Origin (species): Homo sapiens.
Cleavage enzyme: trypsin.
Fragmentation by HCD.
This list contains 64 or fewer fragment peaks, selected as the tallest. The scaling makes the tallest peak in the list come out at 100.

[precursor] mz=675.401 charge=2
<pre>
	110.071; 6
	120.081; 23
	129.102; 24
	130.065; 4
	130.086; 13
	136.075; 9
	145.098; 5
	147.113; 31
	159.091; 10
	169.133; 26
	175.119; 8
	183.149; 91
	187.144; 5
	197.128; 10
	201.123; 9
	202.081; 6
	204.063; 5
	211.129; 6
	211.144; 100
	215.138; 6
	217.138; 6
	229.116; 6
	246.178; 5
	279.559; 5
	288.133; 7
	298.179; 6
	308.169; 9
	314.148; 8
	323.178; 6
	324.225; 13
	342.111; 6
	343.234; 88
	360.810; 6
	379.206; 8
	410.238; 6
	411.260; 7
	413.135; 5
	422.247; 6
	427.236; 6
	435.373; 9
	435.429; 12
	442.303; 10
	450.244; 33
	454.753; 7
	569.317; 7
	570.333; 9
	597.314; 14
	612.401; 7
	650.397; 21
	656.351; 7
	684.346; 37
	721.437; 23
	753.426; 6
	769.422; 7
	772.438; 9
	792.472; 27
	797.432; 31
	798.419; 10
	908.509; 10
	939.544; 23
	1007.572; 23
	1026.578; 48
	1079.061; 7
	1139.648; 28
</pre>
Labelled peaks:
  110.071 imm. H
  120.081 imm. F
  129.102 y1-H2O
  130.086 y1-NH3
  147.113 y1
  169.133 VP-CO internal
  183.149 a2
  197.128 VP internal
  201.123 LS internal
  211.144 b2
  246.178 y2
  308.169 AHV internal
  324.225 b3
  343.234 y3
  379.206 AAHV internal
  411.260 b4
  442.303 y4
  454.753 b9++
  570.333 y11++
  650.397 y6
  721.437 y7
  753.426 b8-H2O
  792.472 y8
  908.509 b9
  939.544 y9
  1007.572 b10
  1026.578 y10
  1139.648 y11
Suggested sequence: PLLSFAAAHVPVK [0.99]
Modified residues: none; Calculated mass: 1348.7867 Da; Cleavages seen: 10 of 12; Protein: Ectonucleoside triphosphate diphosphohydrolase 7 (ENTPD7, Q9NQZ7); Position in protein: 150-162; Species: Homo sapiens; Neutral mass: 1348.787 Da; Residues whose order the peaks leave open: P1-L2, A8-H9